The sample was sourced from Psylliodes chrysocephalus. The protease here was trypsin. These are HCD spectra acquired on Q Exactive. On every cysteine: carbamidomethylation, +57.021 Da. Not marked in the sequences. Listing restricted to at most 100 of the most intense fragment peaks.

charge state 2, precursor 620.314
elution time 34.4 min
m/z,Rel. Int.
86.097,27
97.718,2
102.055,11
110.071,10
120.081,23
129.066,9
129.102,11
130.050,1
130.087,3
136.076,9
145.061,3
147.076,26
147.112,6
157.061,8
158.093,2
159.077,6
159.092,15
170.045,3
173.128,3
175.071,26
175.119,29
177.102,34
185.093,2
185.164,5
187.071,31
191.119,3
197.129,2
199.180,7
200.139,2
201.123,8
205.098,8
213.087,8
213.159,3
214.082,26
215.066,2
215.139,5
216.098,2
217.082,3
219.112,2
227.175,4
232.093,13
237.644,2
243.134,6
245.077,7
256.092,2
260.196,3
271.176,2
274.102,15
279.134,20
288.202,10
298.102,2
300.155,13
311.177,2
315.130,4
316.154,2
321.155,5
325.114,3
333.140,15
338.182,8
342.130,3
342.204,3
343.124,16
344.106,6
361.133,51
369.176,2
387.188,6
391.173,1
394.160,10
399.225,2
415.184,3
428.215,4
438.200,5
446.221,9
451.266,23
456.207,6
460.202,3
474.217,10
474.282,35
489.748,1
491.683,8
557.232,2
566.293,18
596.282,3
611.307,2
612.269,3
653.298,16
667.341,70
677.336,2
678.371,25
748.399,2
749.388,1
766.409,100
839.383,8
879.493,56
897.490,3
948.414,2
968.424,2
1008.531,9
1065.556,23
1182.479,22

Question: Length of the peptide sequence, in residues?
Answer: It has 11 residues.

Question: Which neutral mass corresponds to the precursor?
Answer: A neutral mass of 1238.613 Da follows from (m/z − 1.00728) × 2.

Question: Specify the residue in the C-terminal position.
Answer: Arginine, written R.

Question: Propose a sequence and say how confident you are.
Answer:
#1 SSGEIVTDIYR (prob. 99%)

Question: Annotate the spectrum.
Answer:
y1 +R 175.119
y2 +Y 338.182
y3 +I 451.266
y4 +D 566.293
y5 +T 667.341
y6 +V 766.409
y7 +I 879.493
y8 +E 1008.531
y9 +G 1065.556
b2 +SS 175.071
b3 +G 232.093
b4 +E 361.133
b5 +I 474.217
y1-NH3 158.093
y2-NH3 321.155
y6-H2O 748.399
y6-NH3 749.388
b2-H2O 157.061
b3-H2O 214.082
b4-H2O 343.124
b5-H2O 456.207
a2 147.076
a4 333.140
a5 446.221
parent-H2O++ 611.307
int(SG) 145.061
int(GE-CO) 159.077
int(VT-CO) 173.128
int(IV-CO) 185.164
int(GE) 187.071
int(VT) 201.123
int(IV) 213.159
int(EI-CO) 215.139
int(TD) 217.082
int(EI) 243.134
int(SGE-H2O) 256.092
int(SGE) 274.102
int(GEI) 300.155
int(EIV) 342.204
int(SGEI) 387.188
int(GEIV) 399.225
L/I immonium 86.097
E immonium 102.055
Y immonium 136.076

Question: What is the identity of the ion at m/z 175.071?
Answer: m/z 175.071 is due to b2, that is, the first 2 residues (SS), charge 1+.

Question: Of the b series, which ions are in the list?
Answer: b2, b3, b4 and b5.